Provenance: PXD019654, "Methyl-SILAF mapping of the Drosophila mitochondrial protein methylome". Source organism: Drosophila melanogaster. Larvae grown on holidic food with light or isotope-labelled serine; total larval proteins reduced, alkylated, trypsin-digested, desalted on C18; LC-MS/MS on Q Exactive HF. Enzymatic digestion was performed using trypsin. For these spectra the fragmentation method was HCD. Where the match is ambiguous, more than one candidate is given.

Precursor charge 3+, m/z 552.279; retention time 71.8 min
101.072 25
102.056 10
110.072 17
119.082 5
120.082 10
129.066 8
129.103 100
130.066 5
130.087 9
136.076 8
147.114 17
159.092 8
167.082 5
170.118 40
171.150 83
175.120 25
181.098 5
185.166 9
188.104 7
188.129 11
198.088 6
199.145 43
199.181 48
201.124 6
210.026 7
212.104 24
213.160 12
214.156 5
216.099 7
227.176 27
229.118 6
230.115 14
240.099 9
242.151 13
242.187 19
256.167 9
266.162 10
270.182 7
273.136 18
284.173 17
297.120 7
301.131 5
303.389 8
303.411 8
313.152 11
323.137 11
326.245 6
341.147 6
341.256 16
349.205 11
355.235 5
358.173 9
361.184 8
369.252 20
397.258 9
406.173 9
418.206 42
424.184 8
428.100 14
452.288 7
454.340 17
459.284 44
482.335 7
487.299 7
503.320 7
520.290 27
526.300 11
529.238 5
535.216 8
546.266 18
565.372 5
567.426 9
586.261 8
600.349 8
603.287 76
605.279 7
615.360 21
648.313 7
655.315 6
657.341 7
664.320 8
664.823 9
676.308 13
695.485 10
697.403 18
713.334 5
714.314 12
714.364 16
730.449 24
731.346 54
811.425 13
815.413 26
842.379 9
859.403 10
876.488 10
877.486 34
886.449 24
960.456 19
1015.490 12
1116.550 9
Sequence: VVEPNTEATGMELHK, 99%
Mods: none; Elemental formula: C70H115N19O25S; Matched intensity: 32%; Backbone bonds with an ion: 12 of 14; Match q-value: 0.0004; Observed mass: 1653.815 Da; Order not shown by the fragments: P4-N5
Peak annotations: 102.056 imm(E), 110.072 imm(H), 129.103 y1-H2O, 130.087 y1-NH3, 147.114 y1, 171.150 a2, 199.145 b2, 212.104 int ATG-H2O, 230.115 int ATG, 266.162 y2-H2O, 284.173 y2, 313.152 int PNT, 323.137 int EPN-H2O, 341.147 int EPN, 397.258 y3, 526.300 y4, 655.315 y12-H2O++, 657.341 y5, 664.320 y12++, 664.823 y12++ isotope, 714.364 y6, 815.413 y7, 886.449 y8, 1015.490 y9, 1116.550 y10
Apparently also in the isolation window: IKVLLQTQQGQGGER (3+, m/z 552.32): 175.120 y1, 242.187 b2, 341.256 b3, 361.184 y3, 418.206 y4, 454.340 b4, 546.266 y5, 567.426 b5, 603.287 y6, 695.485 b6, 731.346 y7, 859.403 y8, 960.456 y9